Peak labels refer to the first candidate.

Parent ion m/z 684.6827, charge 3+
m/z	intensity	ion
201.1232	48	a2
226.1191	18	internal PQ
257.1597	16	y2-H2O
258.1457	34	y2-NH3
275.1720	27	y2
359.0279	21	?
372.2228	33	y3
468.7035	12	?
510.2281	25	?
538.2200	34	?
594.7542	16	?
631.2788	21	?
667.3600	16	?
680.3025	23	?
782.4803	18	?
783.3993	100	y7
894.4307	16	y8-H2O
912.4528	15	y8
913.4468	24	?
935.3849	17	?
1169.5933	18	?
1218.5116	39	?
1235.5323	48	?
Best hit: EVQQSDRLAIEPAENPQK (confidence 60%)

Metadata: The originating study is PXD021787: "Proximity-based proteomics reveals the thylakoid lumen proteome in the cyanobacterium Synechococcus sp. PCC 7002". Organisms in this study: Synechococcus sp. and Picosynechococcus sp. PCC 7002. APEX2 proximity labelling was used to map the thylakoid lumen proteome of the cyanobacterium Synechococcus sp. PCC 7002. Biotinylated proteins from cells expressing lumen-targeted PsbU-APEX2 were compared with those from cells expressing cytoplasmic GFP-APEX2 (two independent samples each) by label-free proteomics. Digest: trypsin. Spectra were acquired on Q Exactive HF-X. Charge deconvolution was applied to those fragments whose charge was readable.